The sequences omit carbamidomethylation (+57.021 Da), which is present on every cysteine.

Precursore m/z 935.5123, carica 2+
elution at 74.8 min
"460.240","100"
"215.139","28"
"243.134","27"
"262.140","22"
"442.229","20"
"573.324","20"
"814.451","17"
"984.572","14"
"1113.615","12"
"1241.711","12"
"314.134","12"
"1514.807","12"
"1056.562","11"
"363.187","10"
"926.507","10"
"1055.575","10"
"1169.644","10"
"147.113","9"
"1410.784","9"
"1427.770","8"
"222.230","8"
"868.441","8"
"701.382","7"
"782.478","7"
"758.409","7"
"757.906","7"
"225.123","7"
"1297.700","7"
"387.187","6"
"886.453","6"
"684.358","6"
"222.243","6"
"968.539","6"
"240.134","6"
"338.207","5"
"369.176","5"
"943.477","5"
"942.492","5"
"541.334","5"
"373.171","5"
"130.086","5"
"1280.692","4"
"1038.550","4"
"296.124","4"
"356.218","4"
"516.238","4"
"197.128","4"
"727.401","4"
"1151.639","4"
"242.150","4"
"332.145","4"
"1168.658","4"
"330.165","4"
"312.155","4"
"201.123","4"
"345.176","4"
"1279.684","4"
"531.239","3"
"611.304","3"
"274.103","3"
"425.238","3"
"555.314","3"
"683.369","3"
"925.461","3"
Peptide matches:
#1 ELLSGEKEGLIQLPTDK, confident, 99%
Theoretical neutral mass: 1869.0095 Da
Backbone bonds with an ion: 14 of 16
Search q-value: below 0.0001
Measured neutral mass: 1869.010 Da
Peak labels:
* 147.113 = y1 +K
* 262.140 = y2 +D
* 363.187 = y3 +T
* 460.240 = y4 +P
* 573.324 = y5 +L
* 701.382 = y6 +Q
* 984.572 = y9 +GLI
* 1113.615 = y10 +E
* 1241.711 = y11 +K
* 1427.770 = y13 +GE
* 1514.807 = y14 +S
* 757.906 = y14²⁺
* 243.134 = b2 +EL
* 356.218 = b3 +L
* 886.453 = b8
* 943.477 = b9 +G
* 1056.562 = b10 +L
* 1169.644 = b11 +I
* 1297.700 = b12 +Q
* 1410.784 = b13 +L
* 130.086 = y1-NH3
* 345.176 = y3-H2O
* 442.229 = y4-H2O
* 555.314 = y5-H2O
* 683.369 = y6-H2O
* 684.358 = y6-NH3
* 225.123 = b2-H2O
* 338.207 = b3-H2O
* 425.238 = b4-H2O
* 611.304 = b6-H2O
* 868.441 = b8-H2O
* 925.461 = b9-H2O
* 1038.550 = b10-H2O
* 1151.639 = b11-H2O
* 1279.684 = b12-H2O
* 215.139 = a2
* 926.507 = p-H2O²⁺
* 201.123 = internal-LS
* 242.150 = internal-IQ
* 274.103 = internal-SGE
* 296.124 = internal-PTD-H2O
* 314.134 = internal-PTD
* 369.176 = internal-EKE-H2O
* 387.187 = internal-EKE
* 758.409 = y14²⁺+i
* 1280.692 = b12-H2O+i

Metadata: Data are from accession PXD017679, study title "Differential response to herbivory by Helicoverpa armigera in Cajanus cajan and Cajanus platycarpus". The sample was sourced from Cajanus cajan. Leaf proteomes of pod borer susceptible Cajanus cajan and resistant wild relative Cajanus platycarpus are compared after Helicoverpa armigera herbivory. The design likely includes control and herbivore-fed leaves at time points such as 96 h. Sample details: material: leaf. Protease used: trypsin. Analysis was carried out on Q Exactive HF.